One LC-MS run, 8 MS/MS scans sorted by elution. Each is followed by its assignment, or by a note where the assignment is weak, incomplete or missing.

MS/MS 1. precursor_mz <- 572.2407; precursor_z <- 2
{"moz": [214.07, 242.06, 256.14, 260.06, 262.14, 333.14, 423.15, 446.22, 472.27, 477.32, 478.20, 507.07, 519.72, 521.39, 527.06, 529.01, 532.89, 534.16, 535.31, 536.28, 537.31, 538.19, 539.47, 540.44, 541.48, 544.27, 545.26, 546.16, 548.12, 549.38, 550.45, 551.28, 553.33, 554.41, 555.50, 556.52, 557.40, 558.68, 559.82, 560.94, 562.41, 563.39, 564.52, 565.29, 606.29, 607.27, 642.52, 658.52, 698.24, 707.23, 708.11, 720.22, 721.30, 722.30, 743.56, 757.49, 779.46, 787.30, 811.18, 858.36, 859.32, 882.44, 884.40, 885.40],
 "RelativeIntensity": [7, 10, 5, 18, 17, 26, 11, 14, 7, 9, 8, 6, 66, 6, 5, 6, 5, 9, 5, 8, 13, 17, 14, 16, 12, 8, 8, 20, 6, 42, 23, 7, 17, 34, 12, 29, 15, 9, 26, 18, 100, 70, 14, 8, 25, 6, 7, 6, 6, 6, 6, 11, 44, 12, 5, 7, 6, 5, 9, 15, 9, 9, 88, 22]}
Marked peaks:
262.14 → y2 +SR
333.14 → y3 +A
446.22 → y4 +I
606.29 → y5 +C(+57.02)
721.30 → y6 +D
884.40 → y7 +Y
260.06 → b2 +(+57.02)-SD
423.15 → b3 +Y
538.19 → b4 +D
698.24 → b5 +C(+57.02)
811.18 → b6 +I
882.44 → b7 +A
242.06 → b2-H2O
607.27 → y5 M+1
722.30 → y6 M+1
885.40 → y7 M+1
Potential peptides:
- (+57.02)-SDYDC(+57.02)IASR: 50%
- SD(+57.02)YDC(+57.02)IASR: 20%
- none of these: 30%
Positional isomers that this scan does not fully resolve.

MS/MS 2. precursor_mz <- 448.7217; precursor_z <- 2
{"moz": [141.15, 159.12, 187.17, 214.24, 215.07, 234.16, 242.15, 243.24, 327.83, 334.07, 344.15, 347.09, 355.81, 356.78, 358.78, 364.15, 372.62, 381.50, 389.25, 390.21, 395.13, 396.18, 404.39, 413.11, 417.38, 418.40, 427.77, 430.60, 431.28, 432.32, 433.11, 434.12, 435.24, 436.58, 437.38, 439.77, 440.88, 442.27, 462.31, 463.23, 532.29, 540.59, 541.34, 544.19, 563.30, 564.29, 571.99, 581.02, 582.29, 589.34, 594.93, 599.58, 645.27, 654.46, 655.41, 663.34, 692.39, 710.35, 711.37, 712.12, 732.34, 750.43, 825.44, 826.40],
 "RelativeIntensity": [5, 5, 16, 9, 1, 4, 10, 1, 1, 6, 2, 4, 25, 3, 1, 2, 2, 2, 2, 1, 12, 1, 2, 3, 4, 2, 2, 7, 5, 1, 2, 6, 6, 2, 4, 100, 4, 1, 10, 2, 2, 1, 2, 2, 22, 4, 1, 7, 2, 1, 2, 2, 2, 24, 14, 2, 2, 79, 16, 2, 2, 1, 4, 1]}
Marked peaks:
234.16 → y2 +SK
347.09 → y3 +L
434.12 → y4 +S
563.30 → y5 +E
710.35 → y6 +F
355.81 → y6²⁺
825.44 → y7 +D
187.17 → b2 +AD
334.07 → b3 +F
663.34 → b6 +ESL
692.39 → y6-H2O
645.27 → b6-H2O
159.12 → a2
439.77 → precursor-H2O²⁺
564.29 → y5 M+1
711.37 → y6 M+1
826.40 → y7 M+1
Potential peptides:
- ADFESLSK: 99%
Backbone bonds with an ion: 6 of 7
Termini: one end was not made by the enzyme
Order taken from the database: S7-K8

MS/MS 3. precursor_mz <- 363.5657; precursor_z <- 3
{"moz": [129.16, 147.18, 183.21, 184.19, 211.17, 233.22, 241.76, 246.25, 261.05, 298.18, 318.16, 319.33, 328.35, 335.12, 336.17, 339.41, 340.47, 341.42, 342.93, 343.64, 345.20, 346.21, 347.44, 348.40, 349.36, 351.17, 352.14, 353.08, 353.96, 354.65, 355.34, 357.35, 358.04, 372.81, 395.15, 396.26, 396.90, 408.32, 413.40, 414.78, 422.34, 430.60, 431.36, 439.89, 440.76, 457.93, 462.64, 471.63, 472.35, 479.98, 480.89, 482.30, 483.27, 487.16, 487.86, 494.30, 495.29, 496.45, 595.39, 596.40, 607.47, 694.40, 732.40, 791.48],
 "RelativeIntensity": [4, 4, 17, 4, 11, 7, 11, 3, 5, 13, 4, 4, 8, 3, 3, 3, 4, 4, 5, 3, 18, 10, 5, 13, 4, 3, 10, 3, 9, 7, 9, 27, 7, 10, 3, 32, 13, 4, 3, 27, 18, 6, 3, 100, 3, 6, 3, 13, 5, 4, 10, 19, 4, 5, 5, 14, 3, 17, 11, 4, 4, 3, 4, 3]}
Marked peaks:
147.18 → y1 +K
246.25 → y2 +V
345.20 → y3 +V
482.30 → y4 +H
241.76 → y4²⁺
595.39 → y5 +L
694.40 → y6 +V
791.48 → y7 +P
396.26 → y7²⁺
439.89 → y8²⁺ +S
496.45 → y9²⁺ +L
211.17 → b2 +PL
395.15 → b4 +SP
494.30 → b5 +V
607.47 → b6 +L
372.81 → b7²⁺ +H
422.34 → b8²⁺ +V
471.63 → b9²⁺ +V
183.21 → a2
298.18 → b3 or y5²⁺
483.27 → y4 M+1
495.29 → b5 M+1
596.40 → y5 M+1
Potential peptides:
- PLSPVLHVVK: 99%
Backbone bonds with an ion: 9 of 9
Order taken from the database: none

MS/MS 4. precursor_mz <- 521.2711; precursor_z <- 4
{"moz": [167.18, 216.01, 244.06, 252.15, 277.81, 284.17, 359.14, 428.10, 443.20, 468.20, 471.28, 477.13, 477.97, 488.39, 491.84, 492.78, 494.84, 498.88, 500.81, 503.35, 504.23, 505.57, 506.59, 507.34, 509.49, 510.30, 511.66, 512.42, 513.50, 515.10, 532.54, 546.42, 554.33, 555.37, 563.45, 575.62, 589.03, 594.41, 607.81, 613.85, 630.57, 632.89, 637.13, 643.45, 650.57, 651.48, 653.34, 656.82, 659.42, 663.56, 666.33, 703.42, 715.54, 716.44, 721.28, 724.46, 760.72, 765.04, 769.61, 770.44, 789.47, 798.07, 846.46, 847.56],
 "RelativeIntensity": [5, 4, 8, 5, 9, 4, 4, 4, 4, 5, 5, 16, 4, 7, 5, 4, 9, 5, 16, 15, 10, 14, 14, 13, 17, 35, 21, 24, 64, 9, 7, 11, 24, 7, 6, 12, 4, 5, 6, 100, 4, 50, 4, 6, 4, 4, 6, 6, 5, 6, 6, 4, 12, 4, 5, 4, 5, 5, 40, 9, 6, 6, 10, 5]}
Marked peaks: none
Potential peptides: unassigned

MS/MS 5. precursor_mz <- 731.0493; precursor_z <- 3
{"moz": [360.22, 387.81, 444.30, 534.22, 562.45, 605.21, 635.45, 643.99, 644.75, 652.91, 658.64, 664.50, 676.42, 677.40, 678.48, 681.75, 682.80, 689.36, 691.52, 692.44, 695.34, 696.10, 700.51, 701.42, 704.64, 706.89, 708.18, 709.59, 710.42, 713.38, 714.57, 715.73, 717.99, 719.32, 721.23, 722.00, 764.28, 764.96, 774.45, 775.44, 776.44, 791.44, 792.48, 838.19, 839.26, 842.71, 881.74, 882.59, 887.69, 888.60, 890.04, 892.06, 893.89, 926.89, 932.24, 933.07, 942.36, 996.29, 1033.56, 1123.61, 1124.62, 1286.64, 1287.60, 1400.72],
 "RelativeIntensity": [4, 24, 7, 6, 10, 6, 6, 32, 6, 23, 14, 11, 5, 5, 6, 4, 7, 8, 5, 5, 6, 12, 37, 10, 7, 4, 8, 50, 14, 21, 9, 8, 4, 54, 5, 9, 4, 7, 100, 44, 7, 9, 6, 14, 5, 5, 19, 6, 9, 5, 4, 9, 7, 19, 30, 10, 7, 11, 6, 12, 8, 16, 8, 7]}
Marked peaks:
677.40 → y5
774.45 → y6 +P
387.81 → y6²⁺
887.69 → y7 +L
708.18 → y11²⁺
838.19 → y13²⁺ +FL
881.74 → y14²⁺ +S
932.24 → y15²⁺ +T
996.29 → y16²⁺ +Q
664.50 → b6
652.91 → b11²⁺
709.59 → b12²⁺ +L
1123.61 → b10-H2O
562.45 → b10-H2O²⁺
643.99 → b11-H2O²⁺
700.51 → b12-H2O²⁺
926.89 → b16-H2O²⁺
775.44 → y6 M+1
888.60 → y7 M+1
1124.62 → b10-H2O M+1
Potential peptides:
- EAQTSFLH(+57.02)LGYLPNQLFR: 70%
- none of these: 30%

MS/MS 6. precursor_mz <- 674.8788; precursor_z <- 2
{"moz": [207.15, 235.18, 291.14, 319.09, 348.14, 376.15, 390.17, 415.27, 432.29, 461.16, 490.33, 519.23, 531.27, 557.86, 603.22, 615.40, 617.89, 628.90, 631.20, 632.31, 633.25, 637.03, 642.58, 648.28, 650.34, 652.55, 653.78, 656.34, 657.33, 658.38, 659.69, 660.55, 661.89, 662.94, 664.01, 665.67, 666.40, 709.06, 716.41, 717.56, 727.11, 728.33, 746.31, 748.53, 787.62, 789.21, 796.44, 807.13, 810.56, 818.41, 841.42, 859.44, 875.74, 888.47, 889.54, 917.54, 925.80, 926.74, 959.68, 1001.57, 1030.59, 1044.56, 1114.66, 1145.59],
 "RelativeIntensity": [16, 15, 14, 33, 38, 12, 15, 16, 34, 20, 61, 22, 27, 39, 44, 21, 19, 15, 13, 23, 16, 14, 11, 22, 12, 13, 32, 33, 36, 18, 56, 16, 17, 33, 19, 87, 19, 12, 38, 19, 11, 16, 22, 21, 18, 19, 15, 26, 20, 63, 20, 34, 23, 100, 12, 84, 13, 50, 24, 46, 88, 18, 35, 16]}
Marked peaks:
376.15 → y4
490.33 → y5 +N
603.22 → y6 +L
716.41 → y7 +L
888.47 → y8 +D(+57.02)
1001.57 → y9 +L
1114.66 → y10 +L
557.86 → y10²⁺
235.18 → b2 +SF
348.14 → b3 +L
461.16 → b4 +L
746.31 → b6 +D(+57.02)L
859.44 → b7 +L
1044.56 → b9 +NA
1145.59 → b10 +T
728.33 → b6-H2O
841.42 → b7-H2O
207.15 → a2
665.67 → precursor-H2O²⁺
717.56 → y7 M+1
889.54 → y8 M+1
Potential peptides:
- SFLLD(+57.02)LLNATGK: 90%
Backbone bonds with an ion: 9 of 11
Order taken from the database: S1-F2, G11-K12

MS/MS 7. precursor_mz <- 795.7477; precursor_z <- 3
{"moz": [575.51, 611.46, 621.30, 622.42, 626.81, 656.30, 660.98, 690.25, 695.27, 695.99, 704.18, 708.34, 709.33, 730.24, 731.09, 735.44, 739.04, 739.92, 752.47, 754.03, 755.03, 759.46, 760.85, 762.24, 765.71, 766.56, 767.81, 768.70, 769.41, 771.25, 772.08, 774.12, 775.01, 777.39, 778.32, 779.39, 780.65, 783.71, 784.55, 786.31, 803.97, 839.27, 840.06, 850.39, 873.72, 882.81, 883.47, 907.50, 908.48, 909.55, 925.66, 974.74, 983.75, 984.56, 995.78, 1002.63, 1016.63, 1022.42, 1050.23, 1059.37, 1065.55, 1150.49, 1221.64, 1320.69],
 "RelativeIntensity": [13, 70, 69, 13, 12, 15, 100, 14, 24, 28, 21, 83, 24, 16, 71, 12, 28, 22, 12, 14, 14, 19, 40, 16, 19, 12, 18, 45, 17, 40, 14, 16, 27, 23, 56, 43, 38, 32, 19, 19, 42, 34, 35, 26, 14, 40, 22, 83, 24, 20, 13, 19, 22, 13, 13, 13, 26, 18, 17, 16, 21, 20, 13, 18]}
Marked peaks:
621.30 → y5
708.34 → y6 +S
779.39 → y7 +A
850.39 → y8 +A
907.50 → y9 +G
1065.55 → y11 +SA
739.04 → y15²⁺
974.74 → y20²⁺
1221.64 → b12
611.46 → b12²⁺
1320.69 → b13 +V
660.98 → b13²⁺
768.70 → b16²⁺ +SAG
803.97 → b17²⁺ +A
839.27 → b18²⁺ +A
882.81 → b19²⁺ +S
778.32 → b8-H2O
731.09 → b15-H2O²⁺
622.42 → y5 M+1
709.33 → y6 M+1
908.48 → y9 M+1
Potential peptides:
- (+57.02)-GPLLDDGALLQAVSAGAASPEFTK: 30%
- GPLLD(+57.02)DGALLQAVSAGAASPEFTK: 20%
- GPLLDD(+57.02)GALLQAVSAGAASPEFTK: 20%
- none of these: 30%
Positional isomers that this scan does not fully resolve.

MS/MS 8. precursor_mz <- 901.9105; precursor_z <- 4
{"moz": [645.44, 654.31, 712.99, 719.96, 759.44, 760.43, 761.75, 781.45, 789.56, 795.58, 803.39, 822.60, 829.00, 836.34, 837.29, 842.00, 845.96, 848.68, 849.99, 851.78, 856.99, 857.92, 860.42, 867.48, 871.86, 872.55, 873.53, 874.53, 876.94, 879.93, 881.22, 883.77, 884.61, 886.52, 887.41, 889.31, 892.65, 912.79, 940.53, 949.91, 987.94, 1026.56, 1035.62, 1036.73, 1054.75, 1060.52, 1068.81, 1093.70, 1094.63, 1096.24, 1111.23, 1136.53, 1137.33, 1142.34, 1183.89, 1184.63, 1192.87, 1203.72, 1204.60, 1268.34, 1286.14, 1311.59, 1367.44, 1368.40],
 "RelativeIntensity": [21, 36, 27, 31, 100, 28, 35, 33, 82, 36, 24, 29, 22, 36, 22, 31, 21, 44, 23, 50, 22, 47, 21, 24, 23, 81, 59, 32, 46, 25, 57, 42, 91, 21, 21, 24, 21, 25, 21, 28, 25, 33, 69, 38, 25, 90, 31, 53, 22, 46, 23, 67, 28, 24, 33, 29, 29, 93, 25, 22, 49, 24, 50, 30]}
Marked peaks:
645.44 → y5
759.44 → y6 +N
872.55 → y7 +I
1035.62 → y8 +Y
1096.24 → y17²⁺
1203.72 → y19²⁺ +SQ
886.52 → b8
842.00 → b15²⁺
1068.81 → b19²⁺
1142.34 → b20²⁺ +F
1192.87 → b21²⁺ +T
1367.44 → b23²⁺ +WY
760.43 → y6 M+1
873.53 → y7 M+1
1036.73 → y8 M+1
Potential peptides:
- TPEVTC(+57.02)VVVDVSQDDPEVQFTWYINNEQVR plus a calcium ion in place of two protons (+37.947 Da), site not determined: 40%
- none of these: 60%

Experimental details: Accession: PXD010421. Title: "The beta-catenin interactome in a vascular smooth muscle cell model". Taxonomy: Rattus norvegicus. Sample details: strain: A10 (ATCC CRL-1476); material: aortic vascular smooth muscle cells; medium: high glucose DMEM with 10% fetal bovine serum; treatment: rabbit serum control pull-down; extract: immunoprecipitate eluate. Digestion: trypsin. Instrument: LTQ Orbitrap Elite, CID. Fragment masses are of low resolution, good to about 0.5 m/z.